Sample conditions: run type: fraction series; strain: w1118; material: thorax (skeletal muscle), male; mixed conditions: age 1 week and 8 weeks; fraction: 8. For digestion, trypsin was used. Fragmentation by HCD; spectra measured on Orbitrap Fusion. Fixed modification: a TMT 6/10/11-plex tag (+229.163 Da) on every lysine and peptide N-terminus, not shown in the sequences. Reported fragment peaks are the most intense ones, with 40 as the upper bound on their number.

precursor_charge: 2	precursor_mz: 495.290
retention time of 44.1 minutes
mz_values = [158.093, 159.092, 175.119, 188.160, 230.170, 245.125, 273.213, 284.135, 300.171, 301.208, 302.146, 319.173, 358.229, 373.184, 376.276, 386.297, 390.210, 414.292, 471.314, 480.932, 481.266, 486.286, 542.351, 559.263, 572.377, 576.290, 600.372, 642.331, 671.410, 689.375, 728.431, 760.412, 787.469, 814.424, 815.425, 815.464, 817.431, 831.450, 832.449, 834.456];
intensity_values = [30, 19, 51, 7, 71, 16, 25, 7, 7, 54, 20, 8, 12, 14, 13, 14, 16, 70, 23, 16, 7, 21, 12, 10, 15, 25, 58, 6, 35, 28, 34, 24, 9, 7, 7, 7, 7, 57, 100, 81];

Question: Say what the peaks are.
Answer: y1 = 175.12, y3 = 319.17, y4 = 390.21, y5 = 576.29, y6 = 689.38, b1 = 301.21, b2 = 414.29, b3 = 600.37, b4 = 671.41, b5 = 728.43, b6 = 815.46, y1-17 = 158.09, y2-17 = 245.13, y3-17 = 302.15, y4-17 = 373.18, y5-17 = 559.26, a1 = 273.21, a2 = 386.30, a3 = 572.38, a6 = 787.47, p-18^2+ = 486.29, internal LW = 300.17, immonium W = 159.09, tag ion = 230.17

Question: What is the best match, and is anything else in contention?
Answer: ALWAGSR
ID confidence: high
Other candidates: none close

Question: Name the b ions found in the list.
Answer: b1, b2, b3, b4, b5 and b6.

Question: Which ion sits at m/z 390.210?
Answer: Peak at m/z 390.210, assigned y4: the last 4 residues (AGSR), charge 1+.